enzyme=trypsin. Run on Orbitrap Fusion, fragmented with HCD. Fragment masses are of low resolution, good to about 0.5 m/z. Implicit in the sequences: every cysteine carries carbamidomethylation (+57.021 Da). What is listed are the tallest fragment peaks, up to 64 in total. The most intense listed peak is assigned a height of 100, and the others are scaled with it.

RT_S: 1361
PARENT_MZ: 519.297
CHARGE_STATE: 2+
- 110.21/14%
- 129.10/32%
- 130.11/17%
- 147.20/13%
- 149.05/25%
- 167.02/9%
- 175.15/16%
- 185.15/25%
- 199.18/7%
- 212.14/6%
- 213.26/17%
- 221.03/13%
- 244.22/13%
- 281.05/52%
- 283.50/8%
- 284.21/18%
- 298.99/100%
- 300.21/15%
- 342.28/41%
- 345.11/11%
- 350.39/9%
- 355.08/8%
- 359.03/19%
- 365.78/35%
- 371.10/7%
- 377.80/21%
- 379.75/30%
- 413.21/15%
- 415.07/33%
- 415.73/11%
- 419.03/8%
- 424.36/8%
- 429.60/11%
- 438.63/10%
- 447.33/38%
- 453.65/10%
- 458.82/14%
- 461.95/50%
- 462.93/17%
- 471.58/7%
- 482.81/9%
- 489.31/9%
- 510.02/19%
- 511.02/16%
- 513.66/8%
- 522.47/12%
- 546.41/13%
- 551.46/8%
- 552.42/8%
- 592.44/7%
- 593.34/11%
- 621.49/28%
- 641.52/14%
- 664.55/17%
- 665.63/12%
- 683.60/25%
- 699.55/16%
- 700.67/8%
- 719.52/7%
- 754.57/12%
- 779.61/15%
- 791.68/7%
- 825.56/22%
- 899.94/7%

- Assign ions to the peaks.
  175.15 is y1+ +R; 683.60 is y5+; 342.28 is y5++; 754.57 is y6+ +A; 377.80 is y6++; 825.56 is y7+ +A; 213.26 is b2+ +LV; 284.21 is b3+ +A; 621.49 is b6+ +AEH; 185.15 is a2+; 110.21 is imm(H)

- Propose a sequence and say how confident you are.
  LVAAEHNKR
Certainty: strong
Alternative assignments: none found

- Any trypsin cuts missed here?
  Missed cleavages: 1; C-terminal to K8.

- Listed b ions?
  b2, b3 and b6.